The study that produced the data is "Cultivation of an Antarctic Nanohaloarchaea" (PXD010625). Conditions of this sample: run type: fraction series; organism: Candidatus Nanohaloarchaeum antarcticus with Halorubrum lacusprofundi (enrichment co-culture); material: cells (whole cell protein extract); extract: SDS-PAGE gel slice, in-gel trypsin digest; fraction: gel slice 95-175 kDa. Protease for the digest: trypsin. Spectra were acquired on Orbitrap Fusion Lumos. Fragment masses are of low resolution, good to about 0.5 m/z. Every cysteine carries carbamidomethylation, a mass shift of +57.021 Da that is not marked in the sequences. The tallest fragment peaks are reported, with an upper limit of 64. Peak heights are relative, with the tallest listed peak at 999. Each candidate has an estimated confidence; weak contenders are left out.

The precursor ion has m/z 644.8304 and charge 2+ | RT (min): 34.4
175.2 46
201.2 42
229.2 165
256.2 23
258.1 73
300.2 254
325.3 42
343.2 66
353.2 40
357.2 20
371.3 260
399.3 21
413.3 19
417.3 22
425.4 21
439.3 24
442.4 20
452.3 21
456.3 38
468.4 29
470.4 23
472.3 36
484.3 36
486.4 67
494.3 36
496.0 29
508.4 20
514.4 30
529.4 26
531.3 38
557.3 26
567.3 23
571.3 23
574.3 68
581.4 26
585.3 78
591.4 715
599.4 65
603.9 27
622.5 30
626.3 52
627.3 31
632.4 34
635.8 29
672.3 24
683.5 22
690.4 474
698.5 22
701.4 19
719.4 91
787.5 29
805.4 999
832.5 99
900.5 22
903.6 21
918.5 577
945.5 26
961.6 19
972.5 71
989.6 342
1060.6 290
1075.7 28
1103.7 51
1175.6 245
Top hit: IDAAIDVPGFDR
P(correct): 0.99
Mods: none
Chemical formula: C57H89N15O19
Theoretical neutral mass: 1287.6459 Da
Precursor error: +0.3 ppm
Matched intensity: 79%
Bond coverage: 9 of 11
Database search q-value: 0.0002
Stretches of unproven order: G9-D11
Ions assigned: 175.2 (y1); 494.3 (y4); 591.4 (y5); 690.4 (y6); 805.4 (y7); 918.5 (y8); 989.6 (y9); 1060.6 (y10); 1175.6 (y11); 229.2 (b2); 300.2 (b3); 371.3 (b4); 484.3 (b5); 599.4 (b6); 698.5 (b7); 574.3 (y5-NH3); 672.3 (y6-H2O); 787.5 (y7-H2O); 900.5 (y8-H2O); 972.5 (y9-NH3); 353.2 (b4-H2O); 581.4 (b6-H2O); 201.2 (a2); 343.2 (a4); 456.3 (a5)